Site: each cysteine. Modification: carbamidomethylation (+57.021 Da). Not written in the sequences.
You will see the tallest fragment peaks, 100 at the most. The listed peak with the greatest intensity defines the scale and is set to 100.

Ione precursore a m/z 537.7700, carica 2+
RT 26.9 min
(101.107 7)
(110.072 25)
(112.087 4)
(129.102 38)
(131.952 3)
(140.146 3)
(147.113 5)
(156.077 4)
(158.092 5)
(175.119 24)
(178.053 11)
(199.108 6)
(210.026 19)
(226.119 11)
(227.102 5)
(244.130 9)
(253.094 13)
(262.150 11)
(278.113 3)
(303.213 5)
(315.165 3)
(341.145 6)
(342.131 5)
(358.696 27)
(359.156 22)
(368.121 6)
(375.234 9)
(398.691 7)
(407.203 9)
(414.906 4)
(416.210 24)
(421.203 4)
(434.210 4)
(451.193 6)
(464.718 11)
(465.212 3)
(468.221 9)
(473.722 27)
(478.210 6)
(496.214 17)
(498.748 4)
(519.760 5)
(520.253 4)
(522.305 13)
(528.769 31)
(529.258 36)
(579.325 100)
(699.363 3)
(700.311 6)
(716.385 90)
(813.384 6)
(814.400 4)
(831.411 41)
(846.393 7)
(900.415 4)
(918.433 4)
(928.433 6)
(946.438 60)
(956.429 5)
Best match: KDDHGFISR
Probability: 99%
Alternatives: none close
Formula: C46H71N15O15 | Theoretical neutral mass: 1073.5254 Da | Bonds covered: 8 of 8 | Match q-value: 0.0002 | Measured neutral mass: 1073.525 Da | Order not fixed by the main ion series: none
Peak annotations:
175.119	y1 +R
262.150	y2 +S
375.234	y3 +I
522.305	y4 +F
579.325	y5 +G
716.385	y6 +H
358.696	y6++
831.411	y7 +D
416.210	y7++
946.438	y8 +D
473.722	y8++
244.130	b2 +KD
359.156	b3 +D
496.214	b4 +H
700.311	b6 +GF
813.384	b7 +I
407.203	b7++
900.415	b8 +S
158.092	y1-NH3
699.363	y6-NH3
928.433	y8-H2O
464.718	y8-H2O++
465.212	y8-NH3++
226.119	b2-H2O
227.102	b2-NH3
341.145	b3-H2O
342.131	b3-NH3
478.210	b4-H2O
398.691	b7-NH3++
101.107	a1
468.221	a4
528.769	p-H2O++
529.258	p-NH3++
253.094	internal-DH
368.121	internal-DDH
110.072	imm H
112.087	imm R-NH3

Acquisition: Enzymatic digestion was performed using trypsin. Fragmentation: HCD; instrument: Q Exactive.